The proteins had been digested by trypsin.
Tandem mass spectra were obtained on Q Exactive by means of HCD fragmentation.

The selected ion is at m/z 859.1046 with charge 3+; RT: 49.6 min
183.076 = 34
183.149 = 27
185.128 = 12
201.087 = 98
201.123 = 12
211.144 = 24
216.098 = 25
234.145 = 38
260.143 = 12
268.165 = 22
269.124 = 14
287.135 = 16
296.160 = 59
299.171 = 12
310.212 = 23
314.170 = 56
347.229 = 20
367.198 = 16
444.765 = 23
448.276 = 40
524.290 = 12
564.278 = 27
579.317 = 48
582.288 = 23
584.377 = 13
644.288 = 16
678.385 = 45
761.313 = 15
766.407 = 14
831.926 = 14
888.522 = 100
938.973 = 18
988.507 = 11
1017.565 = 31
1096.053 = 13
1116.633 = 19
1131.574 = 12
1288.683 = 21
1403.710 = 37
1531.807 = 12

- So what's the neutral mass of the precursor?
  2574.292 Da = 3 × (m/z − 1.00728).

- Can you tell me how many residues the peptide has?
  Length: 24 residues.

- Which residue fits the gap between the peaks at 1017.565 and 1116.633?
  The difference is 99.068, which corresponds to valine (V), residue mass 99.068.

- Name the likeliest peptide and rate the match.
  EALANTVVDMKDGDVEPIVMTLSK (almost certain)

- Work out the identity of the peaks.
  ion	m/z
b(2)-H2O	183.076
internal-PI-CO	183.149
internal-AL	185.128
b(2)	201.087
internal-TV	201.123
internal-PI	211.144
internal-NT	216.098
y(2)	234.145
internal-MK	260.143
internal-ANT-H2O	269.124
internal-ANT	287.135
b(3)-H2O	296.160
internal-LAN	299.171
internal-PIV	310.212
b(3)	314.170
y(3)	347.229
b(4)-H2O	367.198
y(8) 2+	444.765
y(4)	448.276
y(5)	579.317
b(6)-H2O	582.288
y(6)	678.385
y(14) 2+	766.407
y(15) 2+	831.926
y(8)	888.522
y(17) 2+	938.973
y(18) 2+	988.507
y(9)	1017.565
y(20) 2+	1096.053
y(10)	1116.633
y(21) 2+	1131.574
y(12)	1288.683
y(13)	1403.710
y(14)	1531.807

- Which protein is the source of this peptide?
  GlcNAc-binding protein A (gbpA, B6EQB6), residues 366 to 389.